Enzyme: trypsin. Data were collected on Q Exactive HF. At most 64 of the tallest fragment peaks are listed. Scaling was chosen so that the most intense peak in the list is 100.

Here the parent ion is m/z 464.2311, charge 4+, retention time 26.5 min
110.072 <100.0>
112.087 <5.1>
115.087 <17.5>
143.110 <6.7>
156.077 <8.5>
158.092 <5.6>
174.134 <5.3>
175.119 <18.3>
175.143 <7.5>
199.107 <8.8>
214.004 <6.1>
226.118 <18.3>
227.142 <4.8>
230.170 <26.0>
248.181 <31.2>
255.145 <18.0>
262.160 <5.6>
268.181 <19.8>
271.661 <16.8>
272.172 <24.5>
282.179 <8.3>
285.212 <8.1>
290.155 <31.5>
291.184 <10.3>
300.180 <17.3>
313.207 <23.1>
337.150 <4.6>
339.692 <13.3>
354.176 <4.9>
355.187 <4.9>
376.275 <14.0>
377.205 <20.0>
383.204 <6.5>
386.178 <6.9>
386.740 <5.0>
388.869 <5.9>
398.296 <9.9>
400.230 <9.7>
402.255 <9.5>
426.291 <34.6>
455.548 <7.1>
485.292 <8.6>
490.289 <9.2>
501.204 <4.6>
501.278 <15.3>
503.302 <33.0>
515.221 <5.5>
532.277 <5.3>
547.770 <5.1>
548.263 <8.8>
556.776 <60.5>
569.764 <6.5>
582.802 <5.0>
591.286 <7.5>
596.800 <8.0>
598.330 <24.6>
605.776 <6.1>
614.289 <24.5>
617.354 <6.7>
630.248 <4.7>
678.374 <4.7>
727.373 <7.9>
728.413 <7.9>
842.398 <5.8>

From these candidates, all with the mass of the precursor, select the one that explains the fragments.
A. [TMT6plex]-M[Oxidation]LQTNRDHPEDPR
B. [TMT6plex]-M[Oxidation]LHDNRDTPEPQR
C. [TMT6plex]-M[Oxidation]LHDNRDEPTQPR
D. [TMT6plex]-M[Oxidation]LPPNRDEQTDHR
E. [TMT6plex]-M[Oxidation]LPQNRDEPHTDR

Option C. Match counts for b and y ions: 5 for A, 9 for B, 12 for C, 4 for D and 4 for E.

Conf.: secure
Labelled peaks: 110.072 immonium H; 112.087 immonium R-NH3; 158.092 y1-NH3; 175.119 y1; 199.107 internal PT; 226.118 internal QP; 230.170 whole tag; 255.145 y2-NH3; 272.172 y2; 355.187 y6-H2O++; 377.205 b1; 383.204 y3-NH3; 386.178 internal DNR; 400.230 y3; 426.291 b2-CH4SO; 455.548 y11+++; 490.289 b2; 501.204 internal DNRD; 501.278 y4; 515.221 internal NRDE; 547.770 y9-H2O++; 548.263 y9-NH3++; 556.776 y9++; 598.330 y5; 605.776 y10-NH3++; 614.289 y10++; 678.374 b4-CH4SO; 727.373 y6; 842.398 y7